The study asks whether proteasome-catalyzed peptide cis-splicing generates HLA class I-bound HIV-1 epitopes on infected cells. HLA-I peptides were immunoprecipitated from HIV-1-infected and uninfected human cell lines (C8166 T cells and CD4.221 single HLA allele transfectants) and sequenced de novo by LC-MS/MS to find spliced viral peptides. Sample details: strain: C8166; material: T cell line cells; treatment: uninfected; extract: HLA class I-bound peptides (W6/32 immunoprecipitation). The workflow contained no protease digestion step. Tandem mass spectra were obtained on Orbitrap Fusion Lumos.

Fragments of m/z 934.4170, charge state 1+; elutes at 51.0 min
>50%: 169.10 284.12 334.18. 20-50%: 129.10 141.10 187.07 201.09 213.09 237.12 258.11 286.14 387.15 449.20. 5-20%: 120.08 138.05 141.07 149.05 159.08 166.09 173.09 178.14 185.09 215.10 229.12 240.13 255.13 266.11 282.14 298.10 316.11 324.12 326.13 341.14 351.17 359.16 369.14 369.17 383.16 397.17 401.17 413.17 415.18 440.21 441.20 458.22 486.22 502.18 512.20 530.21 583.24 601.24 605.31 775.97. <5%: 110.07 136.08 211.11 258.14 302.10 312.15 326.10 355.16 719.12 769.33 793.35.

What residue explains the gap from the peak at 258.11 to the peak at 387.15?
Here the gap is 129.04, a match for glutamate (E) with its residue mass of 129.04.

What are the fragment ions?
y3 at 334.18 | int(DPA) at 284.12 | b4 at 387.15 | b3 at 258.11 | b2 at 201.09 | int(GEV) at 286.14 | y4 at 449.20 | y2 at 237.12 | a2 at 173.09 | int(EGE-H2O) at 298.10 | a4 at 359.16 | int(GEVD) at 401.17 | int(EGE) at 316.11 | b6 at 601.24 | b4-H2O at 369.14 | a5 at 458.22 | b6-H2O at 583.24 | b5 at 486.22 | y1 at 166.09 | immonium F at 120.08 | int(EVDP) at 441.20 | int(EGEV) at 415.18 | int(VDP) at 312.15 | b8 at 769.33

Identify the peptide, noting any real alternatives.
1. AEGEVDPAF 99%

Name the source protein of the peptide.
Alpha-1,3-mannosyl-glycoprotein 4-beta-N-acetylglucosaminyltransferase B (MGAT4B, Q9UQ53), residues 511 to 519.

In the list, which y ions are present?
y1, y2, y3 and y4.

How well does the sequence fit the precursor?
Compared with the calculated m/z (934.4153), the error amounts to +1.9 ppm.

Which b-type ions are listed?
b2, b3, b4, b5, b6 and b8.